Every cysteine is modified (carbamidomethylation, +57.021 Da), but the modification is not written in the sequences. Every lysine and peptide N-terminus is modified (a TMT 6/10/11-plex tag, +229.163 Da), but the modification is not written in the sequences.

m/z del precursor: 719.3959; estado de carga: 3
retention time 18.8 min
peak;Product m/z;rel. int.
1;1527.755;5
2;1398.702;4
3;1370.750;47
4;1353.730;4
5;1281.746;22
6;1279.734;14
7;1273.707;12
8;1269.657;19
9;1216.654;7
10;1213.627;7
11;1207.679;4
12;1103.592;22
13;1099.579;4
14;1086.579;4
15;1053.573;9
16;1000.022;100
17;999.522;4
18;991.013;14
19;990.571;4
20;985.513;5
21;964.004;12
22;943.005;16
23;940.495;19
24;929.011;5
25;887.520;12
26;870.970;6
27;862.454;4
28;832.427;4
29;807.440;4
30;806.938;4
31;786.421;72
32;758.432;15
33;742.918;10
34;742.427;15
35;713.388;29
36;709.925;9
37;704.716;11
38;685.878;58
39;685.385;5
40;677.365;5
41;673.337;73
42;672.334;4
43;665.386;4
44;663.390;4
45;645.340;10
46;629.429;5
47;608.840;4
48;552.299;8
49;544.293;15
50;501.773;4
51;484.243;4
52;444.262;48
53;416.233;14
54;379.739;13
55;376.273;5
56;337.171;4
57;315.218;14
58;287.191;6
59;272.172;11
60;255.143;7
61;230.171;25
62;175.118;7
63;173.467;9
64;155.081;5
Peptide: GEQELPGLTDEEKPR
Match probability: 99%
Modifications: only the fixed ones
Theoretical neutral mass: 2155.1527 Da
Species: Chlamydomonas reinhardtii
Measured neutral mass: 2155.166 Da
Interpreted peaks: 155.081 int(PG), 175.118 y_1, 230.171 tag ion, 255.143 y_2-17, 272.172 y_2, 287.191 b_1, 315.218 y_3(2+), 379.739 y_4(2+), 416.233 b_2, 444.262 y_5(2+), 484.243 int(PGLTD), 501.773 y_6(2+), 544.293 b_3, 552.299 y_7(2+), 608.840 y_8(2+), 629.429 y_3, 645.340 a_4, 673.337 b_4, 677.365 y_10-17(2+), 685.878 y_10(2+), 713.388 prec-18(3+), 742.427 y_11(2+), 786.421 b_5, 806.938 y_12(2+), 807.440 y_12(2+) M+1, 862.454 y_13-17(2+), 870.970 y_13(2+), 887.520 y_5, 940.495 b_7, 943.005 b_13(2+), 985.513 y_6-17, 1053.573 b_8, 1086.579 y_7-17, 1103.592 y_7, 1269.657 b_10, 1273.707 y_9, 1353.730 y_10-17, 1370.750 y_10, 1398.702 b_11, 1527.755 b_12

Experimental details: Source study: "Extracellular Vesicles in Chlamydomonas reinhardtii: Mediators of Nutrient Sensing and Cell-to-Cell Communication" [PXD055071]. The sample analysed here came from Chlamydomonas reinhardtii. Sample details: material: extracellular vesicles from culture medium. The digest was prepared with trypsin. MS2 spectra: HCD, acquired on Orbitrap Fusion.